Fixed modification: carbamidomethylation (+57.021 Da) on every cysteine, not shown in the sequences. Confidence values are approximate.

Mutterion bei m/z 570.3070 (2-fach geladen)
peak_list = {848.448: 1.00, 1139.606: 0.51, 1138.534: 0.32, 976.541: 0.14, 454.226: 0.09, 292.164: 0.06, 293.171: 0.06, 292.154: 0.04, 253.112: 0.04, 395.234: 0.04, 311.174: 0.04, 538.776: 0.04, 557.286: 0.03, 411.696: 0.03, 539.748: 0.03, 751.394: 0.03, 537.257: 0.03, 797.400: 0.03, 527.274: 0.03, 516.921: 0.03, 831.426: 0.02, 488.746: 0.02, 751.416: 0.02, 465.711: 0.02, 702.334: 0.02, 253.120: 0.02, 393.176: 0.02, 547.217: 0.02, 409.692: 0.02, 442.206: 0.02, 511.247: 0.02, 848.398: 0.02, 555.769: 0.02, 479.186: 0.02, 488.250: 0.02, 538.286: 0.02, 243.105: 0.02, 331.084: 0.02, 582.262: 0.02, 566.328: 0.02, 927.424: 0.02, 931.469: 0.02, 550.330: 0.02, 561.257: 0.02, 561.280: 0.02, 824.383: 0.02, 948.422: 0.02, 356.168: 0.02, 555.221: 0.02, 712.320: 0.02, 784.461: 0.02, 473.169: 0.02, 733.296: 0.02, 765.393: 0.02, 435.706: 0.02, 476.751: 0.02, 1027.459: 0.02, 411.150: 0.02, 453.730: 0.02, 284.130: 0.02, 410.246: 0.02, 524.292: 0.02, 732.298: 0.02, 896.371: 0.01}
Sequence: YKPGEAVTFK
Reliability: 60%
Annotated peaks:
292.164 b(2)
454.226 internal-PGEAV
488.250 b(9)-H2O^2
751.394 y(7)
831.426 y(8)-NH3
848.448 y(8)
976.541 y(9)
1139.606 parent

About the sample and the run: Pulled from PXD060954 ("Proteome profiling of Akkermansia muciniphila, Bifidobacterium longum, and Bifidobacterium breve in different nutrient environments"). Material from Akkermansia muciniphila ATCC BAA-835 was analysed. Conditions of this sample: strain: ATCC BAA-835; treatment: monoculture; medium: BHI base medium; material: cell pellet; time: 24 h. Peptides were generated by digestion with trypsin. Source instrument: timsTOF Pro.